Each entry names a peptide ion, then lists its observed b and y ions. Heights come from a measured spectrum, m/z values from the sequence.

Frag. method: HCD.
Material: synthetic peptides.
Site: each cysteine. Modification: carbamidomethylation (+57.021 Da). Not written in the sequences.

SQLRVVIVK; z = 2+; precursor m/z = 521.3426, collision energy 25
147.113: 589 [y1]
216.098: 80 [b2]
246.181: 370 [y2]
342.214: 150 [b6++]
359.265: 70 [y3]
398.756: 190 [b7++]
448.290: 50 [b8++]
557.402: 20 [y5]
584.352: 40 [b5]
683.420: 280 [b6]
713.503: 20 [y6]
796.504: 999 [b7]
826.587: 40 [y7]
895.572: 989 [b8]

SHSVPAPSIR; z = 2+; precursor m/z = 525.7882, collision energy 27
175.119: 20 [y1]
225.098: 589 [b2]
312.130: 190 [b3]
411.199: 190 [b4]
472.288: 20 [y4]
482.272: 70 [y9++]
543.325: 20 [y5]
640.378: 999 [y6]
739.446: 170 [y7]
826.478: 529 [y8]

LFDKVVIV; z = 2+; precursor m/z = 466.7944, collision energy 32
118.086: 559 [y1]
231.170: 230 [y2]
261.160: 190 [b2]
376.187: 70 [b3]
504.282: 240 [b4]
603.350: 639 [b5]
672.429: 180 [y6]
702.419: 999 [b6]
815.503: 150 [b7]

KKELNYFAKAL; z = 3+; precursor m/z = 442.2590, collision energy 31
129.102: 999 [b2++]
132.102: 150 [y1]
203.139: 80 [y2]
257.197: 40 [b2]
275.173: 100 [y5++]
331.234: 280 [y3]
356.705: 80 [y6++]
386.240: 30 [b3]
388.719: 30 [b6++]
402.271: 699 [y4]
462.253: 30 [b7++]
470.269: 30 [y8++]
499.324: 160 [b4]
549.340: 519 [y5]
561.819: 20 [b9++]
597.338: 110 [b10++]
598.837: 30 [y10++]
613.367: 140 [b5]
712.403: 130 [y6]
776.430: 90 [b6]
994.536: 50 [b8]

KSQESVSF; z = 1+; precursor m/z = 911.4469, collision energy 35
166.086: 40 [y1]
216.134: 280 [b2]
253.118: 350 [y2]
344.193: 450 [b3]
352.187: 50 [y3]
473.235: 639 [b4]
560.267: 609 [b5]
568.261: 20 [y5]
659.336: 999 [b6]
696.320: 50 [y6]
746.368: 390 [b7]

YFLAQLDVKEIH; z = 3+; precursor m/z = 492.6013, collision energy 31
156.077: 999 [y1]
263.653: 20 [y4++]
269.161: 290 [y2]
311.139: 579 [b2]
313.187: 619 [y5++]
370.701: 40 [y6++]
398.203: 160 [y3]
424.223: 60 [b3]
427.243: 140 [y7++]
491.272: 300 [y8++]
495.260: 20 [b4]
526.298: 250 [y4]
526.790: 889 [y9++]
583.332: 839 [y10++]
625.367: 210 [y5]
656.867: 230 [y11++]
740.394: 390 [y6]
853.478: 410 [y7]
981.536: 90 [y8]
1052.573: 110 [y9]

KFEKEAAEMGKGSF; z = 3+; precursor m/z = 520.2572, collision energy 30
104.051: 75 [imm(M)]
166.086: 600 [y1]
253.118: 150 [y2]
276.171: 100 [b2]
310.140: 50 [y3]
313.652: 75 [y6++]
331.679: 100 [b5++]
367.198: 250 [b6++]
378.173: 25 [y7++]
402.716: 125 [b7++]
405.213: 225 [b3]
438.235: 175 [y4]
467.237: 175 [b8++]
495.256: 999 [y5]
532.758: 50 [b9++]
533.308: 100 [b4]
561.268: 25 [b10++]
577.779: 250 [y11++]
625.316: 75 [b11++]
626.297: 949 [y6]
642.300: 300 [y12++]
653.827: 50 [b12++]
662.351: 75 [b5]
697.343: 100 [b13++]
715.835: 774 [y13++]
733.388: 125 [b6]
755.339: 450 [y7]
804.425: 100 [b7]
826.376: 275 [y8]
897.413: 125 [y9]
933.468: 75 [b8]
1026.456: 75 [y10]
1121.530: 25 [b10]

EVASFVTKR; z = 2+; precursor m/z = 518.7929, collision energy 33
175.119: 320 [y1]
229.118: 400 [b2]
252.169: 30 [y4++]
300.155: 70 [b3]
303.214: 100 [y2]
325.703: 180 [y5++]
369.219: 320 [y6++]
387.187: 20 [b4]
404.262: 470 [y3]
404.737: 440 [y7++]
454.272: 100 [y8++]
503.330: 559 [y4]
650.398: 430 [y5]
737.430: 599 [y6]
808.468: 999 [y7]
907.536: 20 [y8]

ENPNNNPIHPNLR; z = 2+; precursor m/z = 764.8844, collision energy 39
175.119: 340 [y1]
244.093: 130 [b2]
288.203: 60 [y2]
402.246: 50 [y3]
499.299: 999 [y4]
636.358: 549 [y5]
700.363: 70 [y12++]
749.442: 110 [y6]
846.494: 799 [y7]
960.537: 160 [y8]
1074.580: 180 [y9]
1188.623: 60 [y10]
1285.676: 100 [y11]

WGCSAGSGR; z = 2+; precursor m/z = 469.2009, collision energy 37
175.119: 150 [y1]
232.140: 40 [y2]
244.108: 100 [b2]
319.172: 60 [y3]
376.194: 330 [y4]
404.139: 40 [b3]
447.231: 290 [y5]
534.263: 539 [y6]
694.294: 360 [y7]
751.315: 999 [y8]

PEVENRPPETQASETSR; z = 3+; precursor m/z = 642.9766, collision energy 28
227.103: 380 [b2]
326.171: 79 [b3]
363.199: 32 [y3]
455.214: 32 [b4]
524.757: 32 [b9++]
579.273: 63 [y5]
601.786: 79 [y11++]
639.310: 32 [b11++]
650.310: 79 [y6]
674.828: 16 [b12++]
679.837: 32 [y12++]
725.358: 32 [b6]
736.858: 206 [y13++]
778.369: 32 [y7]
801.379: 396 [y14++]
850.914: 999 [y15++]
879.417: 48 [y8]
915.435: 460 [y16++]
1202.565: 32 [y11]